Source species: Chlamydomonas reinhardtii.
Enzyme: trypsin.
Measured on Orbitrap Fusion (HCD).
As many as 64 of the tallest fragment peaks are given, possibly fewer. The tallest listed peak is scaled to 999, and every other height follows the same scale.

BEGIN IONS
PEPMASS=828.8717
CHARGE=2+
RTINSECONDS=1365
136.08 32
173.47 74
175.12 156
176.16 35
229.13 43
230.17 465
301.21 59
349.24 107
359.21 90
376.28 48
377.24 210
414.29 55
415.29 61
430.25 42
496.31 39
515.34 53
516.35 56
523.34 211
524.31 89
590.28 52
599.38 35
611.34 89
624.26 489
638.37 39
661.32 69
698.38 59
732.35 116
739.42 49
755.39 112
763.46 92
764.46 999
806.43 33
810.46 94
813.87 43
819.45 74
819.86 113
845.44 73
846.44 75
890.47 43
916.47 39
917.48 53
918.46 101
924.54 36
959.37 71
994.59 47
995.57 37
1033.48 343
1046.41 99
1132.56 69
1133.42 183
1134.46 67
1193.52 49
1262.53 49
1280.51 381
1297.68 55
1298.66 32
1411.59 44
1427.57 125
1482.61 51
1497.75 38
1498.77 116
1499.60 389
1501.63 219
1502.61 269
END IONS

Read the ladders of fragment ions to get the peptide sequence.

Precursor: m/z 828.8717; charge: 2+; neutral mass: 1655.729 Da.

y ions read from the C-terminal end; the starting point is water plus a proton (19.018):
y1 175.12: +156.10 = R
y ion 624.26: +449.14 = a gap of unknown composition
y ion 959.37: +335.11 = a gap of unknown composition
y ion 1046.41: +87.04 = S
y ion 1280.51: +234.10 = maybe A + Y, or F + S, or H + P; order not shown
Intact peptide (MH+) less the final y ion: 376.23 = F with the terminal +229.16

b ions in order from the N-terminus, measured from a proton (1.007):
b1 377.24: +376.23 = F with the terminal +229.16
b2 524.31: +147.07 = F
b3 611.34: +87.03 = S
b4 698.38: +87.04 = S
b5 755.39: +57.01 = G
b6 918.46: +163.07 = Y
b7 1033.48: +115.02 = D
b8 1193.52: +160.04 = C(+57.02)
b10 1411.59: +218.07 = maybe A + M(+15.99), or M + S; order not shown
b11 1482.61: +71.02 = A
Between the last b ion and the whole peptide (MH+ - H2O): 156.12 = R

Combined: [TMT6plex]-FFSSGYDC[Carbamidomethyl][gap 218.07]AR. These steps give only the mass of each gap.

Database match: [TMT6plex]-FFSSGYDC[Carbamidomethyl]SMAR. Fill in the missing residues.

218.07 = SM (calculated 218.073)
Total: 1655.728 Da calculated, 1655.729 Da from the precursor.

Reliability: 0.99
Peak labels: immonium Y = 136.08; y1 = 175.12; y2-NH3 = 229.13; cleaved tag = 230.17; a1 = 349.24; b1 = 377.24; a2 = 496.31; b2 = 524.31; b3 = 611.34; y5 = 624.26; b4 = 698.38; b5 = 755.39; prec-H2O++ = 819.86; a6 = 890.47; b6 = 918.46; y8 = 959.37; b7 = 1033.48; y9 = 1046.41; b8 = 1193.52; b9-H2O = 1262.53; y11 = 1280.51; b10 = 1411.59; b11 = 1482.61